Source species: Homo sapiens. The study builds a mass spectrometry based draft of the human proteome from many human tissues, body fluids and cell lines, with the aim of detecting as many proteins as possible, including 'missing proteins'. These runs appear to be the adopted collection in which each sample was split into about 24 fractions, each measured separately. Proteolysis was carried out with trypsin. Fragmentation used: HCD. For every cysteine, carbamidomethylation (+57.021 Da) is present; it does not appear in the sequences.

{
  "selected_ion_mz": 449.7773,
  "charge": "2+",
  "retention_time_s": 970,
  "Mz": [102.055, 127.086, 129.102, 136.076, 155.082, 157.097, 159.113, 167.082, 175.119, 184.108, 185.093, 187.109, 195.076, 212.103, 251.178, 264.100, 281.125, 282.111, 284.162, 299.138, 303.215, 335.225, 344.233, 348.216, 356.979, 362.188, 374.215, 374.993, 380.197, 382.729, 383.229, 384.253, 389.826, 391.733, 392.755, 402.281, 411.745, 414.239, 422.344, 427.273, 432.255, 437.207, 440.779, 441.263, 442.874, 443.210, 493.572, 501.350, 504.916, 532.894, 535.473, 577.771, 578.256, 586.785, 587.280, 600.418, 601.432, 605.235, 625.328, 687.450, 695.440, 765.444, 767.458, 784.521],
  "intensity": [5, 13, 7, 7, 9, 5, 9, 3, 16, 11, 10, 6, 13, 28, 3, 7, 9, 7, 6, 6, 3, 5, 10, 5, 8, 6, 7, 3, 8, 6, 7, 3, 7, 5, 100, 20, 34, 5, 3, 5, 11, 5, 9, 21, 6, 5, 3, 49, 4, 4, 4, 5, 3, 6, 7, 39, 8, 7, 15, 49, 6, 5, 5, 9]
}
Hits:
1. NPSVVVKR | 99%
Elemental formula: C39H71N13O11
Theoretical neutral mass: 897.5396 Da
Intensity explained: 61%
Bond coverage: 7 of 7
Protein match: Collagen alpha-3(VI) chain (COL6A3, P12111)
Location: 1150-1157
Protein's organism: Homo sapiens
Observed mass: 897.540 Da
What each peak is:
y1 +R: 175.119
y2 +K: 303.215
y3 +V: 402.281
y4 +V: 501.350
y4²⁺: 251.178
y5 +V: 600.418
y6 +S: 687.450
y6²⁺: 344.233
y7²⁺ +P: 392.755
b2 +NP: 212.103
b3 +S: 299.138
y6-H2O²⁺: 335.225
b2-NH3: 195.076
b3-H2O: 281.125
b3-NH3: 282.111
a2: 184.108
prec-NH3²⁺: 441.263
internal PS-CO: 157.097
internal SV-CO: 159.113
internal PS-H2O: 167.082
internal PS: 185.093
internal SV: 187.109
internal PSV: 284.162
internal PSVV: 383.229